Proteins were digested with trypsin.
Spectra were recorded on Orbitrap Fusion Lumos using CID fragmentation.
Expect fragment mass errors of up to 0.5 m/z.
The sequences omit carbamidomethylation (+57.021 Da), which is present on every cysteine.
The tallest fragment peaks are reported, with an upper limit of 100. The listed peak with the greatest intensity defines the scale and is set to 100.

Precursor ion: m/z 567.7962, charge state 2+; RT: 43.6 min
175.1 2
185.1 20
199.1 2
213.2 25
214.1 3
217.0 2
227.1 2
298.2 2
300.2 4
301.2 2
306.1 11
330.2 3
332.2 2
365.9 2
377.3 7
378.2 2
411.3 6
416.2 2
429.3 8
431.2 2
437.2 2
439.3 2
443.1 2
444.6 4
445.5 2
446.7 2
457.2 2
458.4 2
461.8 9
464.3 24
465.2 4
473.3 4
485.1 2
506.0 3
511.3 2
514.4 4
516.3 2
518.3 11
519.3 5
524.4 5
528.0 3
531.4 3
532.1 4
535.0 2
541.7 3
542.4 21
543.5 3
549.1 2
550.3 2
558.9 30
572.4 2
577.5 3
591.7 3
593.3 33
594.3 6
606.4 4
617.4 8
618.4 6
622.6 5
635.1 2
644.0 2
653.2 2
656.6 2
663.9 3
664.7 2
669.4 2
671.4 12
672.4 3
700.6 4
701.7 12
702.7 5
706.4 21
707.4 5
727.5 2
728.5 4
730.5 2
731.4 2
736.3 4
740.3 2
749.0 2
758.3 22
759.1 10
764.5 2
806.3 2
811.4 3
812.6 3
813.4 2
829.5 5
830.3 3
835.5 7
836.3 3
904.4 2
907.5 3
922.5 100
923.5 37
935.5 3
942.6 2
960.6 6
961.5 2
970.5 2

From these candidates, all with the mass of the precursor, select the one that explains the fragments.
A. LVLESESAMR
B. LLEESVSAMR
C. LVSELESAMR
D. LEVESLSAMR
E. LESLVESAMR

C. In terms of matched b and y ions, the counts are 14 for A, 12 for B, 18 for C, 12 for D and 14 for E.

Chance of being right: 0.99
Labelled peaks:
a2 185.1
b2 213.2
b3 300.2
y2 306.1
y3 377.3
y3 13C 378.2
b4-H2O 411.3
b4 429.3
y8^2+ 461.8
y4 464.3
y4 13C 465.2
a5 514.4
b5-H2O 524.4
b5 542.4
b5 13C 543.5
precursor-H2O^2+ 558.9
y5 593.3
y5 13C 594.3
b6 671.4
b6 13C 672.4
y6 706.4
y6 13C 707.4
b7 758.3
b7 13C 759.1
b8-H2O 811.4
b8 829.5
b8 13C 830.3
y7 835.5
y7 13C 836.3
y8 922.5
y8 13C 923.5
b9 960.6
b9 13C 961.5